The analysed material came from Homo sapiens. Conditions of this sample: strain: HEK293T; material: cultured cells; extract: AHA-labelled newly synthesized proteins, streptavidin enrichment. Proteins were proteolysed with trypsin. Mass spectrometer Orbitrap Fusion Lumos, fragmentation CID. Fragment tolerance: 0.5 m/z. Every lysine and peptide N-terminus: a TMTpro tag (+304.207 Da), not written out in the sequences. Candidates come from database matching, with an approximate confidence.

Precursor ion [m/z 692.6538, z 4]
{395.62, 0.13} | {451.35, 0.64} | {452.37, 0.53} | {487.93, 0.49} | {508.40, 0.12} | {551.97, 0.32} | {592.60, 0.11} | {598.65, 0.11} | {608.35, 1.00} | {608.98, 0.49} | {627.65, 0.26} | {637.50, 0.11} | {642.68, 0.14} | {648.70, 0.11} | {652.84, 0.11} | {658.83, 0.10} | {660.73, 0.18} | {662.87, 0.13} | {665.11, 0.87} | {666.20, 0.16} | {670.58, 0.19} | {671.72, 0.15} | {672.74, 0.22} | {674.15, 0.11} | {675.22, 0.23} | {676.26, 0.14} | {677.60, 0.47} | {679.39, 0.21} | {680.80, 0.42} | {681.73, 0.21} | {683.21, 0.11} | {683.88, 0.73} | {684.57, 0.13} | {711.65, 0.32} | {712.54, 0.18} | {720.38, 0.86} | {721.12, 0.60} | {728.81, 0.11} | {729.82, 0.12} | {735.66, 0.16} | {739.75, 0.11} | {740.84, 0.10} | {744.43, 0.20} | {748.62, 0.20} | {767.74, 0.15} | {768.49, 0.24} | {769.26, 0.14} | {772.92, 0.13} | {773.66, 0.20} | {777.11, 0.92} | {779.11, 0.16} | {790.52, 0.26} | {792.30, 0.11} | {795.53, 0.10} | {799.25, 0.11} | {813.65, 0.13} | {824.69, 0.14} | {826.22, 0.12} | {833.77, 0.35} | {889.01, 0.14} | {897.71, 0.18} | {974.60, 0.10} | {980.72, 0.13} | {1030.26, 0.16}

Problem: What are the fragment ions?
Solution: y1+ +K 451.35; y11++ 720.38; y12++ +L 777.11; y13++ +L 833.77; y14++ +Q 897.71; b3+ +DEQ 677.60; b4+ +I 790.52; b6+ +LA 974.60; b16++ 1030.26; b15++ or y16-H2O++ 980.72

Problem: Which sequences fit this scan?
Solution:
1) DEQILAQLLPLLHGNVNGSK (0.99)

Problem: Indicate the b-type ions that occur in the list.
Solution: b3, b4, b6 and b16.

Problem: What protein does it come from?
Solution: Chromatin assembly factor 1 subunit A (CHAF1A, Q13111), residues 732 to 751.